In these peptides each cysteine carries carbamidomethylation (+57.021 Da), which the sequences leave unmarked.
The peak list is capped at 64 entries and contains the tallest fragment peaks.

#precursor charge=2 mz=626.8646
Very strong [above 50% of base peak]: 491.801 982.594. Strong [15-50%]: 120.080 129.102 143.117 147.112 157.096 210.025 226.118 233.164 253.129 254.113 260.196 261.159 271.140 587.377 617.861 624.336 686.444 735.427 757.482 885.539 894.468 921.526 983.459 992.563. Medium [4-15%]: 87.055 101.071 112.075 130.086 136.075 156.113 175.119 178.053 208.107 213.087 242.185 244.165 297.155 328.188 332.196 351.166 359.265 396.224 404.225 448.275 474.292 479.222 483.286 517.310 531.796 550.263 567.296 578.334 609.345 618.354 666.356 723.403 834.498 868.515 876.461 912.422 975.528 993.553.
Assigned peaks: 147.112 y(1) +K, 260.196 y(2) +L, 359.265 y(3) +V, 474.292 y(4) +D, 587.377 y(5) +L, 686.444 y(6) +V, 757.482 y(7) +A, 885.539 y(8) +Q, 982.594 y(9) +P, 491.801 y(9)^2, 157.096 b(1) +[Formyl]-K, 271.140 b(2) +N, 666.356 b(6), 894.468 b(8) +LD, 130.086 y(1)-NH3, 242.185 y(2)-H2O, 868.515 y(8)-NH3, 483.286 y(9)-NH3^2, 253.129 b(2)-H2O, 254.113 b(2)-NH3, 351.166 b(3)-NH3, 479.222 b(4)-NH3, 550.263 b(5)-NH3, 876.461 b(8)-H2O, 975.528 b(9)-H2O, 129.102 a(1), 617.861 parent-H2O^2, 618.354 parent-NH3^2, 226.118 int. PQ, 297.155 int. PQA, 328.188 int. VLD, 396.224 int. PQAV, 624.336 int. PQAVLD, 87.055 imm N, 101.071 imm Q
Matches: {"[Formyl]-KNPQAVLDVLK": "90%"}
Mods: formylation on the N-terminus | Molecular formula: C56H97N15O17 | Explained intensity: 65% | Bond coverage: 10 of 10 | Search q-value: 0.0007 | Measured neutral mass: 1251.715 Da | Order not fixed by the main ion series: none

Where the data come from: The sample was obtained from Mus musculus. Sample details: material: keratinocytes; genotype: Cre-inducible TurboID-MAP3K1 transgenic. The digest was prepared with trypsin. Fragmentation: HCD; instrument: Orbitrap Eclipse.